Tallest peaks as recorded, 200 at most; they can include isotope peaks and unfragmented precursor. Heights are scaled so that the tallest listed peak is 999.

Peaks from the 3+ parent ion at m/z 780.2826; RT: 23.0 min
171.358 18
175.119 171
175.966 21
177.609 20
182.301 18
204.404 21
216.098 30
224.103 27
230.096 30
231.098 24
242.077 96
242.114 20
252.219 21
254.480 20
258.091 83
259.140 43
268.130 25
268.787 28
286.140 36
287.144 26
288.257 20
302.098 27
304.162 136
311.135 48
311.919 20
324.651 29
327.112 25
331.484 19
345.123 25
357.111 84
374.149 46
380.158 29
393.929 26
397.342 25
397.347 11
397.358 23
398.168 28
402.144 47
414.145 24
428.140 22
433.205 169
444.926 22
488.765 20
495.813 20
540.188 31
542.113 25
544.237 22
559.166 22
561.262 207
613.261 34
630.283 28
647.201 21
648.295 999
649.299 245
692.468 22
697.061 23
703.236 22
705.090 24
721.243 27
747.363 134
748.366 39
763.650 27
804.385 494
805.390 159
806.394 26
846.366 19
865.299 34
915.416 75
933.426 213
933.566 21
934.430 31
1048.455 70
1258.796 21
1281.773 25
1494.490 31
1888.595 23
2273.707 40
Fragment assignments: y1 (175.119), y2 (304.162), y3 (433.205), y4 (561.262), y5 (648.295), y5++ (324.651), y6 (747.363), y7 (804.385), y8 (933.426), y9 (1048.455), b3 (242.114), b4 (402.144), b9 (865.299), y4-NH3 (544.237), y5-H2O (630.283), y8-H2O (915.416), b3-H2O (224.103), b16-H3PO4 (1494.490), a4 (374.149), SQ internal (216.098), PC(+57.02)-CO internal (230.096), PC(+57.02) internal (258.091), EGV-H2O internal (268.130), EGV internal (286.140), GDE internal (302.098), PC(+57.02)S-H2O internal (327.112), PC(+57.02)S internal (345.123), y5 M+1 (649.299), y6 M+1 (748.366), y7 M+1 (805.390), y7 M+2 (806.394), y8 M+1 (934.430)
Peptide candidates:
1. SGPC(+57.02)SSSSDS(+79.97)DSGDEGVSQEER 0.45
2. SGPC(+57.02)SSSSDSDS(+79.97)GDEGVSQEER 0.40
The doubt is over which residue is modified.
Protein: Isoform 2 of NF-kappa-B inhibitor beta (NFKBIB, Q15653-2)
Taxon: Homo sapiens
Precursor neutral mass: 2337.826 Da

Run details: In terms of species, the sample is from Homo sapiens. Sample conditions: strain: U2OS expressing HA-RelA; material: HA-RelA immunoprecipitate from cell lysate; genotype: stable HA-RelA expression; extract: TiO2 phosphopeptide enrichment; medium: DMEM with 10% fetal bovine serum. The proteins underwent trypsin digestion. Instrument = Q Exactive HF; fragmentation = CID.